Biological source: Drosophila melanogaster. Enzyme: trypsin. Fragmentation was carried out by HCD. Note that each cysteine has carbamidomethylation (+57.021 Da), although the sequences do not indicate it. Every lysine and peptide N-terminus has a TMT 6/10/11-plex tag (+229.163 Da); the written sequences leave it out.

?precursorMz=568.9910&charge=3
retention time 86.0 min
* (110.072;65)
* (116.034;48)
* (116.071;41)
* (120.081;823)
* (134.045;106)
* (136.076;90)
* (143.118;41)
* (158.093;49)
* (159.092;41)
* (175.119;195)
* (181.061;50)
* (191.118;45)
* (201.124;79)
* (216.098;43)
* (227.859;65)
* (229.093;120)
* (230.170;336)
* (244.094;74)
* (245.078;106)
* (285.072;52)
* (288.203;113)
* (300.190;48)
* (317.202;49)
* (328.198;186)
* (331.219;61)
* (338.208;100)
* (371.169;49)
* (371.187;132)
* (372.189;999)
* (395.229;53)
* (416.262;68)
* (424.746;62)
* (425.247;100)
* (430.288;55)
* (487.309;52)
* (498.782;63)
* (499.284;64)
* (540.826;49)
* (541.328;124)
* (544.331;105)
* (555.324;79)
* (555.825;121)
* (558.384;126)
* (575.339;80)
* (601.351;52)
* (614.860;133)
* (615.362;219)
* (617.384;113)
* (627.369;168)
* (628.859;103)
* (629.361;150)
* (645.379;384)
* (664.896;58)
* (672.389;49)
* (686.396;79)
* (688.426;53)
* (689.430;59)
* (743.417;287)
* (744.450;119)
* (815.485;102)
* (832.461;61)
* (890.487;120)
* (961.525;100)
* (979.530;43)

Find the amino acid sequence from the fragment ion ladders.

The precursor ion at m/z 568.9910 carries charge 3+, so its neutral mass is 1703.951 Da.

Start at 19.018 (water plus a proton) and follow the y series from the C-terminus:
y1 175.119: +156.101 = R
y3 416.262: +241.143 = a gap that could be L/I + Q
y ion 686.396: +270.134 = a gap that could be N + R
y ion 743.417: +57.021 = G
y ion 890.487: +147.070 = F
y ion 961.525: +71.038 = A
Taking the last y ion from MH+ leaves 743.43 = residues not identified by this step

b series | from N-terminus | start H+ (1.007):
b1 317.202: +316.195 = S with the terminal +229.16
b2 430.288: +113.086 = L/I
b3 487.309: +57.021 = G
b4 544.331: +57.022 = G
b5 645.379: +101.048 = T
b6 744.450: +99.071 = V
b7 815.485: +71.035 = A

Sequence with mass gaps: SLGGTVAFG<gap 270.134><gap 241.143>R. Leu and Ile weigh the same, so both are written L.

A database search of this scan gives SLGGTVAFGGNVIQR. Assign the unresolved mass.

270.134 Da is GNV, whose residues add up to 270.133.
241.143 Da is IQ, whose residues add up to 241.143.
The whole peptide comes to 1703.952 Da, against 1703.951 measured.

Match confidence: 99%
Annotated peaks: imm F at 120.081, b5 at 645.379, cleaved tag at 230.170, y7 at 743.417, y1 at 175.119, b5-18 at 627.369, y8 at 890.487, internal GGN at 229.093, b6 at 744.450, a5 at 617.384, b4 at 544.331, b7 at 815.485, y9 at 961.525, y6 at 686.396, y3 at 416.262, b2 at 430.288, b3 at 487.309, b1 at 317.202, y1-17 at 158.093, internal GGT at 216.098